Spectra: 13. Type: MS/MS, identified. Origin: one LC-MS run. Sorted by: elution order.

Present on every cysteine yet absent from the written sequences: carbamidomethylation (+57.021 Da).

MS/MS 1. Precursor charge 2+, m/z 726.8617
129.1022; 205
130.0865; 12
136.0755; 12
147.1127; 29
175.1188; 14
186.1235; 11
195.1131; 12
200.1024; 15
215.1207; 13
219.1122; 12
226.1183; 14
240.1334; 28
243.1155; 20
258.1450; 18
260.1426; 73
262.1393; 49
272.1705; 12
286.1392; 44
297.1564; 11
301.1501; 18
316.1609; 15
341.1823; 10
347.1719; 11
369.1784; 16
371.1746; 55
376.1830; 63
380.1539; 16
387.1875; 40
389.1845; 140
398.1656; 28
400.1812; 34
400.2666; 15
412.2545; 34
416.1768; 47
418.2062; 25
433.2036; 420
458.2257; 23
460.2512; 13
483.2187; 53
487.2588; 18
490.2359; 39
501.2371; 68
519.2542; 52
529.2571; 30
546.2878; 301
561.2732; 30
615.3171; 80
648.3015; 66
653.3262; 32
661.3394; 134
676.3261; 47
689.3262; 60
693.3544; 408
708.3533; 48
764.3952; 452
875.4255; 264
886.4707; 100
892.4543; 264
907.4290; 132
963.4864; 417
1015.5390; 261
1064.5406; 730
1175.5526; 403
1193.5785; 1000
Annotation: [(129.1022, "y1-H2O"), (130.0865, "y1-NH3"), (147.1127, "y1"), (200.1024, "AQ internal"), (219.1122, "AF internal"), (240.1334, "KE-H2O internal"), (243.1155, "b2-NH3"), (258.1450, "KE internal"), (260.1426, "b2"), (262.1393, "y2"), (301.1501, "TAQ internal"), (347.1719, "QAF internal"), (371.1746, "b3-H2O"), (376.1830, "y3"), (389.1845, "b3"), (400.1812, "IGND internal"), (416.1768, "y4-NH3"), (418.2062, "AQAF internal"), (433.2036, "y4"), (490.2359, "b4"), (529.2571, "y5-NH3"), (546.2878, "y5"), (561.2732, "b5"), (661.3394, "y12 2+"), (676.3261, "y6-NH3"), (689.3262, "b6"), (693.3544, "y6"), (764.3952, "y7"), (875.4255, "y8-NH3"), (892.4543, "y8"), (907.4290, "b8"), (963.4864, "y9"), (1064.5406, "y10"), (1193.5785, "y11")]
Top hit: MKETAQAFIGNDK (firm, 99%)
Modified residues: none
Elemental formula: C62H101N17O21S
Theoretical neutral mass: 1451.7079 Da
Order not fixed by the main ion series: none

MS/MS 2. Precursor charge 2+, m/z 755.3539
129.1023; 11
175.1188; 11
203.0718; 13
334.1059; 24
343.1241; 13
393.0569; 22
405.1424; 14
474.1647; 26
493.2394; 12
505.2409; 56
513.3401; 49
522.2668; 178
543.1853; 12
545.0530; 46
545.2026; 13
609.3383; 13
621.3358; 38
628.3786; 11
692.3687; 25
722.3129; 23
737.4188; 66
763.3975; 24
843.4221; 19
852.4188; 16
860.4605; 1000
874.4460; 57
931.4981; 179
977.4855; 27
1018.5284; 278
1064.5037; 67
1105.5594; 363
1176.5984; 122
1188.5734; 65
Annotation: [(175.1188, "y1"), (334.1059, "b3"), (405.1424, "b4"), (474.1647, "b5-H2O"), (505.2409, "y4-NH3"), (522.2668, "y4"), (621.3358, "y5"), (692.3687, "y6"), (860.4605, "y8"), (931.4981, "y9"), (1018.5284, "y10"), (1105.5594, "y11"), (1176.5984, "y12")]
Top hit: SDMASSAPAAVPYSR (firm, 99%)
Modified residues: none
Elemental formula: C63H100N18O23S
Theoretical neutral mass: 1508.6929 Da
Order not fixed by the main ion series: S1-M3, P8-A9, P12-S14

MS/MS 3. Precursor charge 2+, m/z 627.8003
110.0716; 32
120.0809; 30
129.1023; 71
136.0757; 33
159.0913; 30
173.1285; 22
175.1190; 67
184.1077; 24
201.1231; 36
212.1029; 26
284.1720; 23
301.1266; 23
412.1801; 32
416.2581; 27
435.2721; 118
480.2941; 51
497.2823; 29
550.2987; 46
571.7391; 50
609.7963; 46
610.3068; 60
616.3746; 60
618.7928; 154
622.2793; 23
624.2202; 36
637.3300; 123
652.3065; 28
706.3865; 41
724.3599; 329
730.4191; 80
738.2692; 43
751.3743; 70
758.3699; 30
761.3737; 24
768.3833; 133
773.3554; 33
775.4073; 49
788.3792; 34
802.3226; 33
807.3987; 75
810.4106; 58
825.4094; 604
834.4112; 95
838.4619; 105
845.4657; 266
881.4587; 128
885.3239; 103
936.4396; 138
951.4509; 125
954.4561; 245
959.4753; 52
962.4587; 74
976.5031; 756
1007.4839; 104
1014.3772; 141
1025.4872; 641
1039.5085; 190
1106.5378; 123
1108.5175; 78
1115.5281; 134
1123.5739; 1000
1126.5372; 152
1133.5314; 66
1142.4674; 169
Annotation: [(120.0809, "imm F"), (175.1190, "y1"), (212.1029, "b2-H2O"), (412.1801, "b4-H2O"), (435.2721, "y3"), (550.2987, "y4"), (618.7928, "prec-H2O 2+"), (637.3300, "y5"), (724.3599, "y6"), (802.3226, "b8-H2O"), (807.3987, "y7-H2O"), (825.4094, "y7"), (936.4396, "y8-H2O"), (954.4561, "y8"), (1007.4839, "y9-H2O"), (1025.4872, "y9"), (1108.5175, "y10-H2O"), (1126.5372, "y10")]
Top hit: QTAETSSDIFR (firm, 99%)
Modified residues: none
Elemental formula: C52H83N15O21
Theoretical neutral mass: 1253.5888 Da
Order not fixed by the main ion series: I9-F10

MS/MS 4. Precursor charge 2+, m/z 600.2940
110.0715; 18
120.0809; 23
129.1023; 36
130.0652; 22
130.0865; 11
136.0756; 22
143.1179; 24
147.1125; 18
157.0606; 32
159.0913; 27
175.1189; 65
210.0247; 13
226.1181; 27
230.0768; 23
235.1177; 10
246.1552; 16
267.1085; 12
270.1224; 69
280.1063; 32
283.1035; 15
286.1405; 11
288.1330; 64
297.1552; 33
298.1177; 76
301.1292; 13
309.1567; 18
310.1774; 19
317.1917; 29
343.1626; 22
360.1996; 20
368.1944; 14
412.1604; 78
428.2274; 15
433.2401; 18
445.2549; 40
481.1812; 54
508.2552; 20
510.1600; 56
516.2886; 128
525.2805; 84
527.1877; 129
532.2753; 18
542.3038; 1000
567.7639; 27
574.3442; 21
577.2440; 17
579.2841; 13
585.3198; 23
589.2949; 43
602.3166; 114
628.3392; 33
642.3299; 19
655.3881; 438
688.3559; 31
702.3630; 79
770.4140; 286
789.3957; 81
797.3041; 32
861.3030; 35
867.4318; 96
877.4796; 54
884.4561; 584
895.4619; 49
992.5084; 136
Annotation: [(159.0913, "imm W"), (175.1189, "y1"), (226.1181, "PQ internal"), (230.0768, "ND internal"), (246.1552, "y2"), (288.1330, "a2"), (297.1552, "PQA internal"), (298.1177, "b2-H2O"), (301.1292, "WN internal"), (317.1917, "y3"), (343.1626, "NDL internal"), (368.1944, "PQAA internal"), (412.1604, "b3-H2O"), (428.2274, "y4-NH3"), (445.2549, "y4"), (525.2805, "y5-NH3"), (527.1877, "b4-H2O"), (542.3038, "y5"), (655.3881, "y6"), (770.4140, "y7"), (867.4318, "y8-NH3"), (884.4561, "y8")]
Top hit: EWNDLPQAAR (firm, 99%)
Modified residues: none
Elemental formula: C52H78N16O17
Theoretical neutral mass: 1198.5731 Da
Order not fixed by the main ion series: E1-W2
Looks chimeric with: HETSSM[Oxidation]GDFSWGVANR (3+, m/z 599.59): b2 267.1085, y3 360.1996, y5 516.2886, y6 702.3630, y7 789.3957, b8 861.3030

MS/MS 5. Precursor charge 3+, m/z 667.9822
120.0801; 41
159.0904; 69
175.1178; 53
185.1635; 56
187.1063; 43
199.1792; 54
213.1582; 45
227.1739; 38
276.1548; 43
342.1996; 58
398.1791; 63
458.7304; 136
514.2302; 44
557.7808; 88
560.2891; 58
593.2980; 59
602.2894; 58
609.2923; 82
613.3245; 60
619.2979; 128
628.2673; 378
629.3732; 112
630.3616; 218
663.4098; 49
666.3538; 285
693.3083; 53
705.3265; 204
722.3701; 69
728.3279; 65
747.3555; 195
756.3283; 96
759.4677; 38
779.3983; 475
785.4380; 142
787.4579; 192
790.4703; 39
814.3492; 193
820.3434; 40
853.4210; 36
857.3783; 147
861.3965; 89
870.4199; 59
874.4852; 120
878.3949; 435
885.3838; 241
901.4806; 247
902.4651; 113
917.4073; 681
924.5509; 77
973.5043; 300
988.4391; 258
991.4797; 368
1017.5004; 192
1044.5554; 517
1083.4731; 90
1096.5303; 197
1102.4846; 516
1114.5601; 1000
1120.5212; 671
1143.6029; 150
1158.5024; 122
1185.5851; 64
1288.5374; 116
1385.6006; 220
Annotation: [(120.0801, "imm F"), (159.0904, "imm W"), (175.1178, "y1"), (199.1792, "a2"), (227.1739, "b2"), (693.3083, "y11 2+"), (705.3265, "y5"), (820.3434, "y6"), (917.4073, "y7"), (988.4391, "y8"), (1102.4846, "y9"), (1385.6006, "y11")]
Top hit: ILFQDPWNAPDYHETR (firm, 99%)
Modified residues: none
Elemental formula: C92H128N24O27
Theoretical neutral mass: 2000.9381 Da
Order not fixed by the main ion series: F3-D5, P6-W7, Y12-T15

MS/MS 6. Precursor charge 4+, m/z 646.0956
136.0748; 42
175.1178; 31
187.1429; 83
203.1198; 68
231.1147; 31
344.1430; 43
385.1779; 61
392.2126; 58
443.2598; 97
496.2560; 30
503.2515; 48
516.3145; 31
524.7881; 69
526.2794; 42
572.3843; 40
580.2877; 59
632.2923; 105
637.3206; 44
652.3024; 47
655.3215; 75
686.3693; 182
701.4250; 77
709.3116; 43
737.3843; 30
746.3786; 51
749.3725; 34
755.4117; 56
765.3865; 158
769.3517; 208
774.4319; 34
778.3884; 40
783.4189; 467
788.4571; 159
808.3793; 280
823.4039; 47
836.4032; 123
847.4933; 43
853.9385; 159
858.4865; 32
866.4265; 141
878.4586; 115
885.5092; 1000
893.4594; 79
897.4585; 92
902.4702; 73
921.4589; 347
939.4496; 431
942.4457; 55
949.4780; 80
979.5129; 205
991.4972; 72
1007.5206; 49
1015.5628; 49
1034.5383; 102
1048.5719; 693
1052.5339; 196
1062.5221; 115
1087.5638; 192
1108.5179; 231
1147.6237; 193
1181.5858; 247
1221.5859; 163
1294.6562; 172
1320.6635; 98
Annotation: [(136.0748, "imm Y"), (175.1178, "y1"), (187.1429, "a2"), (443.2598, "y8 2+"), (524.7881, "y9 2+"), (572.3843, "y5"), (701.4250, "y6"), (788.4571, "y7"), (858.4865, "y15 2+"), (866.4265, "b8"), (885.5092, "y8"), (979.5129, "b9"), (1048.5719, "y9")]
Top hit: TLTAVHENILNDLVYPSEIVGKR (good, 90%)
Modified residues: none
Elemental formula: C115H189N31O36
Theoretical neutral mass: 2580.3912 Da
Order not fixed by the main ion series: T1-N8, L10-V14, I19-K22

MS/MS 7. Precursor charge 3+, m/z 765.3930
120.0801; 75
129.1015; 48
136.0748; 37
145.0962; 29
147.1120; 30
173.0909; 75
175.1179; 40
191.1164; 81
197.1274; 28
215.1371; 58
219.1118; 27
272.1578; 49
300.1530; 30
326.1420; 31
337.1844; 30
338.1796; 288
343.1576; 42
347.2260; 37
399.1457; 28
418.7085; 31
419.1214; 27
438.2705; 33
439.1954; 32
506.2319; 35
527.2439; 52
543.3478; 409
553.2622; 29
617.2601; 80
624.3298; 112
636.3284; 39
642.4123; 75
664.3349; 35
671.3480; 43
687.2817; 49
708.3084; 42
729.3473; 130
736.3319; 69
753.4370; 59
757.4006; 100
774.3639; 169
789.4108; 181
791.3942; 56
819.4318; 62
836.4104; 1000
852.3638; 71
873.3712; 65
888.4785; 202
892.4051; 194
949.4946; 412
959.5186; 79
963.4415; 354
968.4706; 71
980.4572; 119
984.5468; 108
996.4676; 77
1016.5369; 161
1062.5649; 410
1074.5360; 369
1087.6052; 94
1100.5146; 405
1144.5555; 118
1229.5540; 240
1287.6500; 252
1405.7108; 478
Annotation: [(120.0801, "imm F"), (129.1015, "y1-H2O"), (136.0748, "imm Y"), (147.1120, "y1"), (191.1164, "a2"), (219.1118, "b2"), (343.1576, "QVD internal"), (399.1457, "PDGE internal"), (418.7085, "y7 2+"), (438.2705, "y3"), (527.2439, "PDGEK internal"), (624.3298, "y5"), (836.4104, "y7"), (949.4946, "y8"), (1405.7108, "y12")]
Top hit: AFTDGGLQVDEVILPDGEKYK (good, 90%)
Modified residues: none
Elemental formula: C103H160N24O35
Theoretical neutral mass: 2293.1478 Da
Order not fixed by the main ion series: A1-F2, T3-V9, D10-I13, P15-D16, G17-E18, K19-Y20

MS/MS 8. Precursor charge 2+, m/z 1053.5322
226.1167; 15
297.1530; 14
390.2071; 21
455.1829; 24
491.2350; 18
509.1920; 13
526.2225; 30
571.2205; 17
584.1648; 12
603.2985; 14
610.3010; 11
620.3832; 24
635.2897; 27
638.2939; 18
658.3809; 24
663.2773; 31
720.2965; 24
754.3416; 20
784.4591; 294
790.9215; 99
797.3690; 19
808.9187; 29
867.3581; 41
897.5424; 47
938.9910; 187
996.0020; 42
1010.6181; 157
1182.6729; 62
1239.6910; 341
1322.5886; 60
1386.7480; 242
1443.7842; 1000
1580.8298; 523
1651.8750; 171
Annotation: [(226.1167, "PQ internal"), (297.1530, "PQA internal"), (390.2071, "y4"), (455.1829, "b4"), (509.1920, "b5-NH3"), (526.2225, "b5"), (638.2939, "PQAHGF internal"), (663.2773, "b6"), (720.2965, "b7"), (784.4591, "y8"), (790.9215, "y16 2+"), (867.3581, "b8"), (897.5424, "y9"), (938.9910, "y19 2+"), (996.0020, "y20 2+"), (1010.6181, "y10"), (1182.6729, "y12"), (1239.6910, "y13"), (1322.5886, "b13"), (1386.7480, "y14"), (1443.7842, "y15"), (1580.8298, "y16"), (1651.8750, "y17")]
Top hit: DNPQAHGFGGDIIPLAIASGR (firm, 99%)
Modified residues: none
Elemental formula: C92H144N28O29
Theoretical neutral mass: 2105.0654 Da
Order not fixed by the main ion series: P3-Q4, G10-D11, P14-I17, A18-R21

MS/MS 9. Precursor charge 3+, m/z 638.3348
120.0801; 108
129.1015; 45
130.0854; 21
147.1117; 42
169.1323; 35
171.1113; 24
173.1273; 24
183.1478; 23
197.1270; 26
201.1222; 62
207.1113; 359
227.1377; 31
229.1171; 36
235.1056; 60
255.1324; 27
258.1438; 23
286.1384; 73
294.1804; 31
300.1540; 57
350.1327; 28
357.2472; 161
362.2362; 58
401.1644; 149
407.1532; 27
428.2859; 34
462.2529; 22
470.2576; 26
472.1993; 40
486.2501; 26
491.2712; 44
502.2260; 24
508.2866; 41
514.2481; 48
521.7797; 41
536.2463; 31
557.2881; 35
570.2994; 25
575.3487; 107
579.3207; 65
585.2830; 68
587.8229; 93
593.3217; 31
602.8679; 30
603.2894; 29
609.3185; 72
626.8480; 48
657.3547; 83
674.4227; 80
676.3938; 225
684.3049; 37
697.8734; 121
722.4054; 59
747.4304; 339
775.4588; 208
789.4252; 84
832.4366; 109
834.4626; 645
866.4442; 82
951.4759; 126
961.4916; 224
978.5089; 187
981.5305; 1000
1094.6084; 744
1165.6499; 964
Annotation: [(120.0801, "imm F"), (129.1015, "y1-H2O"), (130.0854, "y1-NH3"), (147.1117, "y1"), (171.1113, "GI internal"), (173.1273, "SI-CO internal"), (201.1222, "SI internal"), (207.1113, "a2"), (229.1171, "ID internal"), (235.1056, "b2"), (258.1438, "GSI internal"), (286.1384, "DGI internal"), (300.1540, "DIA internal"), (350.1327, "b3"), (362.2362, "y3"), (401.1644, "DGID internal"), (407.1532, "b4"), (491.2712, "y10 2+"), (502.2260, "b5-H2O"), (676.3938, "y7"), (747.4304, "y8"), (834.4626, "y9"), (981.5305, "y10"), (1094.6084, "y11"), (1165.6499, "y12")]
Top hit: SFDGIDIALFSAGGSISKK (firm, 99%)
Modified residues: none
Elemental formula: C86H137N21O28
Theoretical neutral mass: 1911.9942 Da
Order not fixed by the main ion series: S1-F2, I5-I7, G13-I16, S17-K18

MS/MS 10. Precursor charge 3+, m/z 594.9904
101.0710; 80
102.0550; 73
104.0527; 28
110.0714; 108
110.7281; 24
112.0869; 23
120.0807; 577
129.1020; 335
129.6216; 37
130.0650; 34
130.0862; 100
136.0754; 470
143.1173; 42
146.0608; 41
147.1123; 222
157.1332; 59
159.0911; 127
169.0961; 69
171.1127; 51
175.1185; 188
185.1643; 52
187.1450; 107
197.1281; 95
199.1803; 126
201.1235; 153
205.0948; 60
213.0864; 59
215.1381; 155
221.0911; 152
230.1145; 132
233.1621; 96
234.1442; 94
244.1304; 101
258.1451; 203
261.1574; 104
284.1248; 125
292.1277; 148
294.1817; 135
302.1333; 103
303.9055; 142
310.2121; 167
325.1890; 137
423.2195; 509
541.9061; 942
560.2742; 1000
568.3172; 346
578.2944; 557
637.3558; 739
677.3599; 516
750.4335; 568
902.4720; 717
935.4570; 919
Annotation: [(101.0710, "imm Q"), (102.0550, "imm E"), (120.0807, "imm F"), (129.1020, "y1-H2O"), (130.0862, "y1-NH3"), (136.0754, "imm Y"), (147.1123, "y1"), (187.1450, "IT-CO internal"), (197.1281, "IT-H2O internal"), (201.1235, "TV internal"), (215.1381, "IT internal"), (233.1621, "LF-CO internal"), (258.1451, "y2-H2O"), (261.1574, "LF internal"), (423.2195, "y3"), (560.2742, "b5-H2O"), (578.2944, "b5"), (637.3558, "y5"), (677.3599, "b6"), (750.4335, "y6")]
Top hit: KNYATVQEVITLFEK (good, 90%)
Modified residues: none
Elemental formula: C82H131N19O25
Theoretical neutral mass: 1781.9564 Da
Order not fixed by the main ion series: K1-T5, Q7-V9, T11-L12, F13-E14

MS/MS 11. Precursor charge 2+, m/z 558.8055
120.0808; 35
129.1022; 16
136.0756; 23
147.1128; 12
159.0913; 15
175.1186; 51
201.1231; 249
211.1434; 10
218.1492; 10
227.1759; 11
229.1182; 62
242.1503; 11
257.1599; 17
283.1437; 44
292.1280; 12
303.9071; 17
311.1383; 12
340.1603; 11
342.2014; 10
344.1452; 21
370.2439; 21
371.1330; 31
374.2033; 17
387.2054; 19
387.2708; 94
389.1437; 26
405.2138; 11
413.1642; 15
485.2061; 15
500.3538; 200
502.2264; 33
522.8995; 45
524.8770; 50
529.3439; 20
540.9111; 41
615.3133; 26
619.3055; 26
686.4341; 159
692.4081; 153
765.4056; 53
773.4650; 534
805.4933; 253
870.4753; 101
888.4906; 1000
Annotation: [(159.0913, "imm W"), (175.1186, "y1"), (201.1231, "a2"), (227.1759, "LL internal"), (229.1182, "b2"), (257.1599, "y2-NH3"), (344.1452, "b3"), (370.2439, "y3-NH3"), (371.1330, "DSW-H2O internal"), (387.2708, "y3"), (389.1437, "DSW internal"), (413.1642, "b4-H2O"), (500.3538, "y4"), (502.2264, "LDSW internal"), (686.4341, "y5"), (773.4650, "y6"), (870.4753, "y7-H2O"), (888.4906, "y7")]
Top hit: DLDSWLLVR (firm, 99%)
Modified residues: none
Elemental formula: C51H81N13O15
Theoretical neutral mass: 1115.5975 Da
Order not fixed by the main ion series: D1-L2, L7-V8

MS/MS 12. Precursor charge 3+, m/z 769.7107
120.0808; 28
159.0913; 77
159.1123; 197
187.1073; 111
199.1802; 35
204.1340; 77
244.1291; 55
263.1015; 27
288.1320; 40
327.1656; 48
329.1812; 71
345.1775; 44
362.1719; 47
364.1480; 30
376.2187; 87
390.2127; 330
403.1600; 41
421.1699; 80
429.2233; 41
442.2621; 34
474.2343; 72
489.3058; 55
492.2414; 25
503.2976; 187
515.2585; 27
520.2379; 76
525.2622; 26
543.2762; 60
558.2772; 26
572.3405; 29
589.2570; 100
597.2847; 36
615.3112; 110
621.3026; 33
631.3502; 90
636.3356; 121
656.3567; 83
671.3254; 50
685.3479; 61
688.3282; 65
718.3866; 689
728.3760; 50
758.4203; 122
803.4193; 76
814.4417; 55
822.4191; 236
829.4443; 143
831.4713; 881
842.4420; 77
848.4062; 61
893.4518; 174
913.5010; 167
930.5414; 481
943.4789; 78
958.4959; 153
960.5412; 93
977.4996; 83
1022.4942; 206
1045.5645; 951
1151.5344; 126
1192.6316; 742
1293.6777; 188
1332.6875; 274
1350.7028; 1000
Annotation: [(159.0913, "imm W"), (199.1802, "a2"), (376.2187, "y3"), (489.3058, "y4"), (572.3405, "y5-CH4SO"), (636.3356, "y5"), (728.3760, "b7"), (758.4203, "y6-CH4SO"), (822.4191, "y6"), (893.4518, "y7"), (958.4959, "y8-CH4SO"), (1022.4942, "y8"), (1151.5344, "y9")]
Top hit: LLTDVEGLEWEEAWM[Oxidation]ITQK (good, 90%)
Modified residues: oxidation on M15
Elemental formula: C104H159N23O34S
Theoretical neutral mass: 2306.1141 Da
Order not fixed by the main ion series: L1-G7, L8-W10, T17-K19

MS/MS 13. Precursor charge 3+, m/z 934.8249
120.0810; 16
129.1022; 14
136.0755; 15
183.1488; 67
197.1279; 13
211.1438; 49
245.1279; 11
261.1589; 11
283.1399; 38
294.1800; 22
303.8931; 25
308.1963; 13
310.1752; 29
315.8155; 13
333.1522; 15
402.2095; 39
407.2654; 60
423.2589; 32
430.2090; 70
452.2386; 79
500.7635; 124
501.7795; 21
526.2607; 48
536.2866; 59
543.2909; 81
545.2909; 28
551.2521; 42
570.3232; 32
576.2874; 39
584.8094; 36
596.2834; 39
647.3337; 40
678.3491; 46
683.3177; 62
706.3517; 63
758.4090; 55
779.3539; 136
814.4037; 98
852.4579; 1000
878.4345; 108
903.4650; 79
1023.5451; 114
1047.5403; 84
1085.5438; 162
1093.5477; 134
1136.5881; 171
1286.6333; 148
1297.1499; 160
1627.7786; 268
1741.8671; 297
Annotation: [(120.0810, "imm F"), (129.1022, "y1-H2O"), (136.0755, "imm Y"), (183.1488, "a2"), (211.1438, "b2"), (283.1399, "PAN internal"), (294.1800, "PPV internal"), (308.1963, "b3"), (310.1752, "y2"), (333.1522, "ANF internal"), (407.2654, "PPVL internal"), (423.2589, "y3"), (430.2090, "PANF internal"), (543.2909, "PANFL internal"), (570.3232, "y4"), (596.2834, "PFHDV internal"), (683.3177, "PFHDVS internal"), (706.3517, "PANFLY internal"), (852.4579, "y7")]
Top hit: LPPPVLPFHDVSFGYNGLPANFLYK (good, 90%)
Modified residues: none
Elemental formula: C138H196N30O33
Theoretical neutral mass: 2801.4581 Da
Order not fixed by the main ion series: L1-P2, P4-L18, P19-N21, Y24-K25

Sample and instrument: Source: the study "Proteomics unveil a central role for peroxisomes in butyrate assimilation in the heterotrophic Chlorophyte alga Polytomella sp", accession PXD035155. The biological source of the sample is Polytomella sp. SAG 198.80. Conditions of this sample: strain: SAG 198.80; material: cells; medium: HAP medium with acetate (1 gC/L); time: exponential growth phase. The proteins had been digested by trypsin. Which instrument? Q Exactive HF.